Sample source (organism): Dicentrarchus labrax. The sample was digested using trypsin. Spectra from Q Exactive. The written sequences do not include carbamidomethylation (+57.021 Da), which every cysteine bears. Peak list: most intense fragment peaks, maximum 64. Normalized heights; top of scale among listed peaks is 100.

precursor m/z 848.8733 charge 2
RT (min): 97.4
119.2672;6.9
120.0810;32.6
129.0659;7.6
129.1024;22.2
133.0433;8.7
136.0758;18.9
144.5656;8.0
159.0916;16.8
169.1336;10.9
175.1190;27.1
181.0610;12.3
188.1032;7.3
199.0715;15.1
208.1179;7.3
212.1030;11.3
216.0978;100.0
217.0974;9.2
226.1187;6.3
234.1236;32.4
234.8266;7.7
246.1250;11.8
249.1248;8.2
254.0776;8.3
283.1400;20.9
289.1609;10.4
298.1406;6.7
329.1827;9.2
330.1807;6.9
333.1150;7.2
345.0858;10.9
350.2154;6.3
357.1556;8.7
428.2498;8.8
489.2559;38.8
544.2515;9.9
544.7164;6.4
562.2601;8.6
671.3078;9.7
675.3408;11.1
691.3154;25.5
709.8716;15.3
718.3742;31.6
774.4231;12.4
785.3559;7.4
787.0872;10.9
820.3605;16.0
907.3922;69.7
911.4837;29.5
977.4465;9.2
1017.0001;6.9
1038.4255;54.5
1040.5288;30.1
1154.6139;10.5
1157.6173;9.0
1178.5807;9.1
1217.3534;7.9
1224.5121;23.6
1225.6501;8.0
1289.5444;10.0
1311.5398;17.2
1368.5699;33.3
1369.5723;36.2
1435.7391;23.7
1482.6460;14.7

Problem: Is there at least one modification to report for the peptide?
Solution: Nope.

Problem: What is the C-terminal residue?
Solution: Arginine, written R.

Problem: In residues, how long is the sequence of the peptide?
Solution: 14 residues in total.

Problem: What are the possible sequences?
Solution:
  SQLGSWMSESDWQR (prob. 0.99)

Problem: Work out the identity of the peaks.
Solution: 159.0916 (imm W) | 175.1190 (y1) | 188.1032 (a2) | 199.0715 (b2-NH3) | 216.0978 (b2) | 329.1827 (b3) | 489.2559 (y3) | 691.3154 (y5) | 820.3605 (y6) | 907.3922 (y7) | 1038.4255 (y8) | 1224.5121 (y9) | 1311.5398 (y10) | 1368.5699 (y11) | 1369.5723 (y11 isotope)

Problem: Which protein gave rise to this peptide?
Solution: phosphoenolpyruvate carboxykinase (GTP) (pck2, A0A8C4DW15), residues 140 to 153.

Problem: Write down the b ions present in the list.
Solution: b2 and b3.